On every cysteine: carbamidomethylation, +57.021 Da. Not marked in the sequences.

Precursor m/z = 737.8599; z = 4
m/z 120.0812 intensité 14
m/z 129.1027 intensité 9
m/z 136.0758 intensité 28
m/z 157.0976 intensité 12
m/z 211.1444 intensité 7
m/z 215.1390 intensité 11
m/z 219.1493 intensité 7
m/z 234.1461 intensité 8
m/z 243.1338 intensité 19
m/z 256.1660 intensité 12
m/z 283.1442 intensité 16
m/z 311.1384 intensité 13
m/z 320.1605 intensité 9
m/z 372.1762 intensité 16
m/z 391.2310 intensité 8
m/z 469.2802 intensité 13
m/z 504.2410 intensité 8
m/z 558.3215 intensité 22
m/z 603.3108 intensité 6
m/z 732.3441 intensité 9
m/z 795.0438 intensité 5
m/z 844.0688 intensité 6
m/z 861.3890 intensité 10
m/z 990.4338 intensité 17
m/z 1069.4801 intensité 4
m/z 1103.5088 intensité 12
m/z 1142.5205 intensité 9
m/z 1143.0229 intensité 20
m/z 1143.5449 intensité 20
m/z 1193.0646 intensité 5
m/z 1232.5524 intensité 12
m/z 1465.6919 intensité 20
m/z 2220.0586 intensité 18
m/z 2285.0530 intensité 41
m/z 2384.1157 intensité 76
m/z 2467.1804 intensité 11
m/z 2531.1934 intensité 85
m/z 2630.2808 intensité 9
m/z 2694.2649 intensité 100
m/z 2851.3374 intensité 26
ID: VGVYFVSSM[+15.9949]NLNRPHGEETQEPVQSK, probability 0.90
Modified residues: oxidation on M9
Chemical formula: C127H198N36O43S
Monoisotopic mass: 2947.4134 Da
Precursor mass error: -1.0 ppm
Share of listed intensity explained: 24%
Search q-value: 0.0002
Protein match: Dynein, axonemal, heavy chain 3, isoform D (Dnah3, Q9VZ77)
Protein's organism: Drosophila melanogaster
Measured neutral mass: 2947.410 Da
Residues whose order the peaks leave open: V1-G2, S7-R13, P14-E21, P22-Q24, S25-K26
Ion assignments: 120.0812 -> imm. F; 129.1027 -> a2; 136.0758 -> imm. Y; 157.0976 -> b2; 234.1461 -> y2; 256.1660 -> b3; 558.3215 -> y5; 795.0438 -> y21+++; 844.0688 -> y22+++; 1142.5205 -> y20++; 1143.0229 -> y20++ 13C; 1465.6919 -> y13; 2220.0586 -> y20-CH4SO
Further peaks fit a co-eluting peptide: IEELEEEVEAER, charge 2, m/z 737.85; its peaks: 243.1338 -> b2; 372.1762 -> b3; 504.2410 -> y4; 603.3108 -> y5; 861.3890 -> y7; 990.4338 -> y8

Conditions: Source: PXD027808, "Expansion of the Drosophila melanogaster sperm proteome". The biological source of the sample is Drosophila melanogaster. The sample: strain: w1118; material: sperm from seminal vesicles; time: 7 days old; medium: cornmeal medium. Digestion was done with trypsin. Source instrument: Q Exactive.